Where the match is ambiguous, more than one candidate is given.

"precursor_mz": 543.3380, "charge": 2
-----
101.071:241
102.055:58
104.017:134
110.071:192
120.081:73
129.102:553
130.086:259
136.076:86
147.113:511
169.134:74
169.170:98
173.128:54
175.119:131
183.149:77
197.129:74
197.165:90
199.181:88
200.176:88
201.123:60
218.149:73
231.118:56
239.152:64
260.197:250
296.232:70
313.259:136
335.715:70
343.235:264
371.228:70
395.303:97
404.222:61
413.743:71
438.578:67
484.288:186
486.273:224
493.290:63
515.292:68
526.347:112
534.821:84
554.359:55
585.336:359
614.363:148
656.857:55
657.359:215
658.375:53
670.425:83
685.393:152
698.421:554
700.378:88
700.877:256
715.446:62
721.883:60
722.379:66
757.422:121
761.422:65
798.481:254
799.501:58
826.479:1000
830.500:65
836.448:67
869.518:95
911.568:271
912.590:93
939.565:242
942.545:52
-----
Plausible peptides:
1. VRIDTIQIK, probability 75%
2. VRLDTIQIK, probability 25%
The I/L forms fit the peaks equally well.
Observed mass: 1084.661 Da
Identified fragments (top candidate):
101.071,imm Q
129.102,y1-H2O
130.086,y1-NH3
147.113,y1
239.152,b2-NH3
260.197,y2
371.228,y3-NH3
413.743,b7++
484.288,b4
534.821,precursor-NH3++
585.336,b5
670.425,a6
698.421,b6
798.481,a7
826.479,b7
830.500,y7
911.568,a8
939.565,b8

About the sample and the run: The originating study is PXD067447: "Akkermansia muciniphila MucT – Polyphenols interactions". The origin of the sample is Akkermansia muciniphila ATCC BAA-835. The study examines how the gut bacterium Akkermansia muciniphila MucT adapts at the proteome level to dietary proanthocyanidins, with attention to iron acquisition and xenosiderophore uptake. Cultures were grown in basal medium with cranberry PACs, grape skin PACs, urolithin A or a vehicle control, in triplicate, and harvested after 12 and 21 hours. Experimental condition: strain: MucT (ATCC BAA-835); material: cells; medium: basal medium; treatment: vehicle control; time: 12 h. Protein digestion was performed with trypsin. Tandem mass spectra were obtained on Orbitrap Exploris 480 by means of HCD fragmentation.